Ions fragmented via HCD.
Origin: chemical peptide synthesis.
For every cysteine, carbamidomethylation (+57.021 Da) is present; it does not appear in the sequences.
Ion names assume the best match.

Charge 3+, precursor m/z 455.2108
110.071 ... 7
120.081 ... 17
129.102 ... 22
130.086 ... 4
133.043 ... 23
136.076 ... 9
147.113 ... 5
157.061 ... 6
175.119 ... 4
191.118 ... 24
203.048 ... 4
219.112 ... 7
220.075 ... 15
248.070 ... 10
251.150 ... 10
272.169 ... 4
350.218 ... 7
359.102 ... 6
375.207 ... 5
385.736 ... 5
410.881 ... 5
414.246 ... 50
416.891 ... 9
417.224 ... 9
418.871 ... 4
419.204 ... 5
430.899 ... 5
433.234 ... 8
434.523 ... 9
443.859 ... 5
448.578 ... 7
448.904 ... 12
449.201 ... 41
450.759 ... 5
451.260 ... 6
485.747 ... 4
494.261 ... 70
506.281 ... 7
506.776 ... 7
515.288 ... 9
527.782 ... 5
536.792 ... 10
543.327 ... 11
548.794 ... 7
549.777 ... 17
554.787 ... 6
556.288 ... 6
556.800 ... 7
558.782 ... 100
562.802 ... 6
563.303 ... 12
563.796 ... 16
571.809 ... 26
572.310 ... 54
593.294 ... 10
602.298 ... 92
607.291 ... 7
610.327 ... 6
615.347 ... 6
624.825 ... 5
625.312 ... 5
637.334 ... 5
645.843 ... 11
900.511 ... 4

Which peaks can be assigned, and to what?
y1 +R 175.119
y5 543.327
y5(2+) 272.169
y6(2+) +R 350.218
y7(2+) +A 385.736
y8(2+) +G 414.246
y9(2+) +C 494.261
y10(2+) +E 558.782
y11(2+) +S 602.298
b2 +CS 248.070
y9-NH3(2+) 485.747
y10-H2O(2+) 549.777
y11-H2O(2+) 593.294
b3-H2O 359.102
a1 133.043
a2 220.075

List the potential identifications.
CSECGARPLASR [0.99]

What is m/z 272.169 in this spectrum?
At m/z 272.169: y5(2+), corresponding to the last 5 residues (PLASR), charge 2+.